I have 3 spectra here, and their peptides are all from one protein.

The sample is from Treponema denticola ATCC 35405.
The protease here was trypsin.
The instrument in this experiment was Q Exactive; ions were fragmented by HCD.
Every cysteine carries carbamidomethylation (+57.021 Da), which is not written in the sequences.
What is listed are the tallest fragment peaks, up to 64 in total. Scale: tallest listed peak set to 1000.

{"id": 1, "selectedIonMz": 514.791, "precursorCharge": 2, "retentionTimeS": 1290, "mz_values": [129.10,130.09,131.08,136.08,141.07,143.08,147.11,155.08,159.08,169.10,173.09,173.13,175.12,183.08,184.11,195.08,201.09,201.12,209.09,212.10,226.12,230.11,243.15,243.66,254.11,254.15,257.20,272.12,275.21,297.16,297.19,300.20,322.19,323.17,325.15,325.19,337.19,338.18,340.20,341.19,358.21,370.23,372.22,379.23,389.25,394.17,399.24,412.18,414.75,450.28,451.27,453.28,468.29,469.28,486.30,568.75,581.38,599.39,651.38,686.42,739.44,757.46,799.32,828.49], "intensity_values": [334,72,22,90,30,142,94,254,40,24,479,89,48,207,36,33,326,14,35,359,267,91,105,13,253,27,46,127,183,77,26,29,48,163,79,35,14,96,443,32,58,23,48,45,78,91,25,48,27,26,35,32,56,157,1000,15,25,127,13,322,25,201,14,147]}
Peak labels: 147.11 (y1+); 275.21 (y2+); 389.25 (y3+); 486.30 (y4+); 599.39 (y5+); 300.20 (y5++); 686.42 (y6+); 757.46 (y7+); 379.23 (y7++); 828.49 (y8+); 414.75 (y8++); 201.09 (b2+); 272.12 (b3+); 129.10 (y1-H2O+); 130.09 (y1-NH3+); 257.20 (y2-H2O+); 372.22 (y3-NH3+); 468.29 (y4-H2O+); 469.28 (y4-NH3+); 739.44 (y7-H2O+); 370.23 (y7-H2O++); 183.08 (b2-H2O+); 254.11 (b3-H2O+); 325.15 (b4-H2O+); 412.18 (b5-H2O+); 173.09 (a2+); 131.08 (internal AS-CO); 141.07 (internal AS-H2O); 143.08 (internal AA); 159.08 (internal AS); 173.13 (internal SL-CO); 184.11 (internal PN-CO); 201.12 (internal SL); 212.10 (internal PN); 230.11 (internal AAS); 243.15 (internal NK); 325.19 (internal LPN); 340.20 (internal PNK); 453.28 (internal LPNK)
Assignment: EAAASLPNKK
How sure: secure, 99%

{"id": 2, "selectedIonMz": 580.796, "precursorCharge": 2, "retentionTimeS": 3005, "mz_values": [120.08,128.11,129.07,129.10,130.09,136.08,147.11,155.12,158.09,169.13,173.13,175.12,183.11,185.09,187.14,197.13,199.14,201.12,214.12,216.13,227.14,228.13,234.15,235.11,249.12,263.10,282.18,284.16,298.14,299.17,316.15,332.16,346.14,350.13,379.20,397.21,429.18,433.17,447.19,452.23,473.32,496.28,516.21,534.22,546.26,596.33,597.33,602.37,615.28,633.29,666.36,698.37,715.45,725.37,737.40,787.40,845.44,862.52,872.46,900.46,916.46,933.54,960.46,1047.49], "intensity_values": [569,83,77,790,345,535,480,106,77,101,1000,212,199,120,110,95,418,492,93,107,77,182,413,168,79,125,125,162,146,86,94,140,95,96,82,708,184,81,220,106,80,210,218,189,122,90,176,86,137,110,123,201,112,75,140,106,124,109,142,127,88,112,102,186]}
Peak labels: 147.11 (y1+); 234.15 (y2+); 397.21 (y3+); 496.28 (y4+); 597.33 (y5+); 698.37 (y6+); 845.44 (y7+); 960.46 (y8+); 201.12 (b2+); 316.15 (b3+); 129.10 (y1-H2O+); 130.09 (y1-NH3+); 216.13 (y2-H2O+); 379.20 (y3-H2O+); 183.11 (b2-H2O+); 298.14 (b3-H2O+); 546.26 (b5-H2O+); 173.13 (a2+); 235.11 (internal DF-CO); 249.12 (internal FT); 263.10 (internal DF); 350.13 (internal SDF); 120.08 (immonium F); 136.08 (immonium Y)
Assignment: ISDFTTVYSK
How sure: secure, 99%

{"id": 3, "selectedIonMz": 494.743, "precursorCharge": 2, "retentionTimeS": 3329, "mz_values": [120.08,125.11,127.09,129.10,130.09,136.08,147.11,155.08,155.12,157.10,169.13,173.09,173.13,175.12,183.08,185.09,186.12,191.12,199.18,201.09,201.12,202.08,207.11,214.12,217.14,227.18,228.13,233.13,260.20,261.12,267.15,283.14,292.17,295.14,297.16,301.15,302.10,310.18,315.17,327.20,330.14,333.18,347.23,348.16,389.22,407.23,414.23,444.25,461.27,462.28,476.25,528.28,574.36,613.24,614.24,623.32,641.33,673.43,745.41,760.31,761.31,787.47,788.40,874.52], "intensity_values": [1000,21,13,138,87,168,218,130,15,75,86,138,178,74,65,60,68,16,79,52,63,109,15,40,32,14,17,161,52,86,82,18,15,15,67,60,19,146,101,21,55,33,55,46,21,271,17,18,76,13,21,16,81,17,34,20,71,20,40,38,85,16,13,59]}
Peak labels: 147.11 (y1+); 310.18 (y2+); 407.23 (y3+); 641.33 (y5+); 788.40 (y6+); 201.09 (b2+); 348.16 (b3+); 129.10 (y1-H2O+); 130.09 (y1-NH3+); 292.17 (y2-H2O+); 389.22 (y3-H2O+); 476.25 (y4-H2O+); 623.32 (y5-H2O+); 183.08 (b2-H2O+); 330.14 (b3-H2O+); 173.09 (a2+); 157.10 (internal SP-CO); 185.09 (internal SP); 233.13 (internal PY-CO); 261.12 (internal PY); 267.15 (internal FF-CO); 295.14 (internal FF); 120.08 (immonium F); 136.08 (immonium Y)
Assignment: EAFFSPYK
How sure: secure, 98%

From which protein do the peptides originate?
EF-hand domain-containing protein (TDE_2178, Q73KN9).

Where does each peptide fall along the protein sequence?
ISDFTTVYSK (314-323), EAFFSPYK (491-498), EAAASLPNKK (536-545).

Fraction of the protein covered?
Sequence coverage is 4% (28 of 691 residues).